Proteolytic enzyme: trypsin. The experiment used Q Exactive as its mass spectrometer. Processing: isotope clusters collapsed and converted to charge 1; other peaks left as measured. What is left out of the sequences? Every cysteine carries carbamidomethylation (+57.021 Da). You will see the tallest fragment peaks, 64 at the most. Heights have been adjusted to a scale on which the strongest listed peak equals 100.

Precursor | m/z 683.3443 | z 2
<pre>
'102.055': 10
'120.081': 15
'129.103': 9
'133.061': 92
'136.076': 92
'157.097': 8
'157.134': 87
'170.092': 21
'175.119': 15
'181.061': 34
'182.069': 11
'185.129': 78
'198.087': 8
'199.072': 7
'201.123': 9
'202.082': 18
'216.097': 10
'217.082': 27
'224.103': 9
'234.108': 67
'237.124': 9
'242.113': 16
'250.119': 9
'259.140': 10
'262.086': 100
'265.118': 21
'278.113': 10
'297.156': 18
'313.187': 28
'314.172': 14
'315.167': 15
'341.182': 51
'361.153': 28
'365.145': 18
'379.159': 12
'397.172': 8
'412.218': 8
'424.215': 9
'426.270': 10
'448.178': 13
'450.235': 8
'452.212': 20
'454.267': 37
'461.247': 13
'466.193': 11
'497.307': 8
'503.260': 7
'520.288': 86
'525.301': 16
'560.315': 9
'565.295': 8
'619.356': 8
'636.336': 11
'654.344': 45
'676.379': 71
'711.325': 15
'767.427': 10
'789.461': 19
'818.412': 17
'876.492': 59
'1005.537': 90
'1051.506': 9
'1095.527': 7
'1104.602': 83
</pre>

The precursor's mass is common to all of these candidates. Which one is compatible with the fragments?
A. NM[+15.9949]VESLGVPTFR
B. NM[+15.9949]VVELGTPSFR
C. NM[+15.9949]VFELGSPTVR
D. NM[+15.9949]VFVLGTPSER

NM[+15.9949]VESLGVPTFR, candidate A.

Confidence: 99%
Peak annotations: y1 175.119, y4 520.288, y5 619.356, y6 676.379, y7 789.461, y8 876.492, y9 1005.537, y10 1104.602, b2 262.086, b3 361.153, y4-NH3 503.260, b2-CH4SO 198.087, b3-CH4SO 297.156, imm. E 102.055, imm. F 120.081